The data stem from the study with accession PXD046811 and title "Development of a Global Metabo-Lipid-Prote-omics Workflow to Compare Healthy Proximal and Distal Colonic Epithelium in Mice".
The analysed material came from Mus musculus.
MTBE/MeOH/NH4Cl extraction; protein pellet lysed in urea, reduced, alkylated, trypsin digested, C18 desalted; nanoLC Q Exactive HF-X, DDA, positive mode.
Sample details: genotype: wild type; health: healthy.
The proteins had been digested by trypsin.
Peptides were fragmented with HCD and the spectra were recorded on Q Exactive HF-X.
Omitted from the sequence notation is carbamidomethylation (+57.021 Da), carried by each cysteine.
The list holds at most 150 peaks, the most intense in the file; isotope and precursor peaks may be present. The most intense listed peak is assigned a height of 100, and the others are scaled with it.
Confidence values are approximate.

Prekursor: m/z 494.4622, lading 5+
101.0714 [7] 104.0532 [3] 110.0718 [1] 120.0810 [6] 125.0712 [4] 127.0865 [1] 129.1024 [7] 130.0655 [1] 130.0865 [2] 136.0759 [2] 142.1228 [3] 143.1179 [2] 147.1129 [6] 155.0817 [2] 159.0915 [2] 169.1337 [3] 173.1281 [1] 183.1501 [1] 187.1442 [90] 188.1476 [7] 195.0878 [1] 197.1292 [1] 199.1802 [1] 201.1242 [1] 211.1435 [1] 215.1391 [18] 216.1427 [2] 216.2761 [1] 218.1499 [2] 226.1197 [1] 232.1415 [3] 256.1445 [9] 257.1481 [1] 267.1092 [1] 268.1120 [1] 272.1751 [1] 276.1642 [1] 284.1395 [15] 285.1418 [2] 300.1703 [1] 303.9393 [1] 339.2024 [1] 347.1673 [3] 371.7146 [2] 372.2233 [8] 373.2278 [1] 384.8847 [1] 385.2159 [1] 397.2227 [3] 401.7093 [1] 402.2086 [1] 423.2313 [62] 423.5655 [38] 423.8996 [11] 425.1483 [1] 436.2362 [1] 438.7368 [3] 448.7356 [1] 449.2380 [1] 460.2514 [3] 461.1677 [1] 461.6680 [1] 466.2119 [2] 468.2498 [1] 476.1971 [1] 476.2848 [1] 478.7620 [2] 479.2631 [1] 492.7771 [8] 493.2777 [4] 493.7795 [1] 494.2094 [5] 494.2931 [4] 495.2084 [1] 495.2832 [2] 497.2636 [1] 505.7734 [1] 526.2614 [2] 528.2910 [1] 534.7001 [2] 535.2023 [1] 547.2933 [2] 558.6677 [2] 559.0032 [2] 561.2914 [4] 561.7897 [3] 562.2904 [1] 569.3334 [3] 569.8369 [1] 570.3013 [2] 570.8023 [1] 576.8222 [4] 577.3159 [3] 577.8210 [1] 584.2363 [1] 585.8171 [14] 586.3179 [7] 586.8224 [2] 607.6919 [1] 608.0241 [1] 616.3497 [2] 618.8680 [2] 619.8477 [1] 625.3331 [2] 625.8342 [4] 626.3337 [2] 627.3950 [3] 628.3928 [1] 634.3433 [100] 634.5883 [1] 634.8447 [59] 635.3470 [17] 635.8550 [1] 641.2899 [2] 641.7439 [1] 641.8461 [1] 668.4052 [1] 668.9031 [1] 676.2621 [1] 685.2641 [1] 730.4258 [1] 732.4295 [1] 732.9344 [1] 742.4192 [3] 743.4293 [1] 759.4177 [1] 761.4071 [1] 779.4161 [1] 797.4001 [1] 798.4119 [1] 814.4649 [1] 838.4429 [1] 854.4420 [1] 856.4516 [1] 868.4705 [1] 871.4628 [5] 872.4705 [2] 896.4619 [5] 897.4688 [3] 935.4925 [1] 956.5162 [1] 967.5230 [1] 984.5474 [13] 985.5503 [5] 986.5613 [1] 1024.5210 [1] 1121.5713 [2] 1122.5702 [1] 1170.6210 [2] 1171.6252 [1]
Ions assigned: {"147.1129": "y1", "218.1499": "y2", "956.5162": "y9", "478.7620": "y9^2+", "528.2910": "y10^2+", "576.8222": "y11^2+", "384.8847": "y11^3+", "423.2313": "y12^3+", "814.4649": "b7", "129.1024": "y1-H2O", "130.0865": "y1-NH3", "201.1242": "y2-NH3", "625.3331": "y12-H2O^2+", "169.1337": "b3-H2O^2+", "197.1292": "internal PV", "272.1751": "internal LW-CO", "300.1703": "internal LW", "101.0714": "immonium Q", "104.0532": "immonium M", "110.0718": "immonium H", "159.0915": "immonium W", "385.2159": "y11^3+ iso1", "423.5655": "y12^3+ iso1", "423.8996": "y12^3+ iso2", "479.2631": "y9^2+ iso1"}
Assignment: LKLWMAAMQQDPVASSHKIDAK
Confidence: very likely
Molecular formula: C109H178N30O31S2 | Mass error: +1.2 ppm | Explained intensity: 23% | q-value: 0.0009 | Protein match: Glutathione S-transferase omega-1 (Gsto1, O09131) | Species: Mus musculus
Likely co-fragmented peptide: TIPWLEDRVPQK (3+, m/z 494.61): b2 215.1391, y3 372.2233, y5 627.3950, y6 742.4192, y7 871.4628, y8 984.5474, y9 1170.6210